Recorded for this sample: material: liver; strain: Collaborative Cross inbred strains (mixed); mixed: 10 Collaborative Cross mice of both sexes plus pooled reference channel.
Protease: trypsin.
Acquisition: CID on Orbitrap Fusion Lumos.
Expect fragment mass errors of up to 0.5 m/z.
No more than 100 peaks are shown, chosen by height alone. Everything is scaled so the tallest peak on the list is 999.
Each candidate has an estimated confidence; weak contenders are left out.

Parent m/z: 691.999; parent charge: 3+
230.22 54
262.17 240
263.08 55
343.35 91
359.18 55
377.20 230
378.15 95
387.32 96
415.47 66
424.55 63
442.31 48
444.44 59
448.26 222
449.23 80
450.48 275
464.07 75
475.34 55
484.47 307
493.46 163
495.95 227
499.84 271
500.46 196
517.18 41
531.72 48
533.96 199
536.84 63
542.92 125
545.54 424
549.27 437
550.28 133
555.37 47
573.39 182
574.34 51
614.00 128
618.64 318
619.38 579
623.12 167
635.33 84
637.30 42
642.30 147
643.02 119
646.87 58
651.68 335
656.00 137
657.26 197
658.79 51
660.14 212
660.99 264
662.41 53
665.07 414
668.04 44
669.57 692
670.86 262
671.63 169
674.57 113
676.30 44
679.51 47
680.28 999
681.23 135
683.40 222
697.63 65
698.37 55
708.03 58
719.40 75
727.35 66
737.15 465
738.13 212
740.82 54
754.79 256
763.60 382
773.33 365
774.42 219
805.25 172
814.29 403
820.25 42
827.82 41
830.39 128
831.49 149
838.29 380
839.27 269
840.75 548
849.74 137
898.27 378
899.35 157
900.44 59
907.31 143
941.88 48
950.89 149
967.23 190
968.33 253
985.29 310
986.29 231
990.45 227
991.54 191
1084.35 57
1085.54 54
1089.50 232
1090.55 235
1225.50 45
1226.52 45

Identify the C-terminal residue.
Arginine, written R.

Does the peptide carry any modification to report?
Yes, report a TMT 6/10/11-plex tag on the N-terminus, carbamidomethylation on C7 and oxidation on M9.

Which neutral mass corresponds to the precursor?
The neutral mass is 2072.975 Da, from (m/z − 1.00728) × 3.

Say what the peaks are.
* 262.17 = y2+ +SR
* 377.20 = y3+ +D
* 448.26 = y4+ +A
* 549.27 = y5+ +T
* 680.28 = y6+ +M
* 737.15 = y7+ +G
* 838.29 = y8+ +T
* 985.29 = y9+ +M(+15.99)
* 493.46 = y9++
* 1084.35 = y10+ +V
* 542.92 = y10++
* 623.12 = y11++ +C(+57.02)
* 651.68 = y12++ +G
* 708.03 = y13++ +I
* 343.35 = b1+ +(+229.16)-I
* 573.39 = b3+ +TE
* 773.33 = b5+ +SI
* 830.39 = b6+ +G
* 990.45 = b7+ +C(+57.02)
* 1089.50 = b8+ +V
* 545.54 = b8++
* 618.64 = b9++ +M(+15.99)
* 669.57 = b10++ +T
* 763.60 = b12++ +GM
* 814.29 = b13++ +T
* 849.74 = b14++ +A
* 907.31 = b15++ +D
* 950.89 = b16++ +S
* 359.18 = y3-H2O+
* 820.25 = y8-H2O+
* 642.30 = b4-H2O+ or y12-H2O++
* 660.14 = b4+ or b10-H2O++
* 449.23 = y4+ M+1
* 550.28 = y5+ M+1
* 574.34 = b3+ M+1
* 681.23 = y6+ M+1
* 738.13 = y7+ M+1
* 774.42 = b5+ M+1
* 986.29 = y9+ M+1

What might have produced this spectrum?
(+229.16)-ITESIGC(+57.02)VM(+15.99)TGMTADSR
Confidence: 99%
Also possible: n/a

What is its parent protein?
Proteasome subunit alpha type-6 (Psma6, Q9QUM9), residues 72 to 88.

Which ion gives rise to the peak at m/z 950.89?
The signal at m/z 950.89 is annotated b16++: the first 16 residues (ITESIGCVMTGMTADS), charge 2+.

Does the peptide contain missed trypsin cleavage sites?
None present.

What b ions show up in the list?
b1, b3, b5, b6, b7, b8, b9, b10, b12, b13, b14, b15 and b16.